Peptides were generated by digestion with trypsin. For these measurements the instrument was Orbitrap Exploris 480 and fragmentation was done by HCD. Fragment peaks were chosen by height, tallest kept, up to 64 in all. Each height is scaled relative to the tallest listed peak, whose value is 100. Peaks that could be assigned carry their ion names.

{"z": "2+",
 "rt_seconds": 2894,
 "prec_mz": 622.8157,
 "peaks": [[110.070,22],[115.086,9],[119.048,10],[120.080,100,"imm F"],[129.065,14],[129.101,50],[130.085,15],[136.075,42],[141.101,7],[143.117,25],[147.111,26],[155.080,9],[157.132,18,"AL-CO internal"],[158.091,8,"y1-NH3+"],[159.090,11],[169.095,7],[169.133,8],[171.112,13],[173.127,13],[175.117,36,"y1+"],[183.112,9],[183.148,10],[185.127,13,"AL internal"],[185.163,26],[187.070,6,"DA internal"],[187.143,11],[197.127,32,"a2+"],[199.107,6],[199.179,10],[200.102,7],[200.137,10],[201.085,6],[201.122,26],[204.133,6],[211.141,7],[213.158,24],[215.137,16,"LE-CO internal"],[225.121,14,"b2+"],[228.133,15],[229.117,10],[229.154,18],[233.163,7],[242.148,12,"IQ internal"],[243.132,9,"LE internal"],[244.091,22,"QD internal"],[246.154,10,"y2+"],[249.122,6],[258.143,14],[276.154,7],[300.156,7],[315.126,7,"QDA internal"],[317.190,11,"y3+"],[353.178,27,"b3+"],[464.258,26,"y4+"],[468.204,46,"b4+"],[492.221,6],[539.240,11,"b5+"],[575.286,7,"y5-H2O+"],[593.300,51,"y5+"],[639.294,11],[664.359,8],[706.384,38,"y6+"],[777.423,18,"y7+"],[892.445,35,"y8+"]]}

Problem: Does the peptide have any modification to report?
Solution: Yes. Reportable: cyclisation to pyroglutamate on the N-terminus.

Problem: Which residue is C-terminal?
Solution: Arginine, written R.

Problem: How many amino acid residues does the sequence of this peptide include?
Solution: Residues: 11.

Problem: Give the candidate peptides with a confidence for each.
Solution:
* [Gln->pyro-Glu]-QIQDALEFAAR (near certain, 99%)

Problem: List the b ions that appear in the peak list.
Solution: b2, b3, b4 and b5.

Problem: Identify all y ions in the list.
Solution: y1, y2, y3, y4, y5, y6, y7 and y8.

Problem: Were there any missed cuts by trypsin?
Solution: The peptide contains none.

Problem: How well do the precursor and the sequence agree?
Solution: The error is -2.3 ppm relative to the theoretical m/z of 622.8171.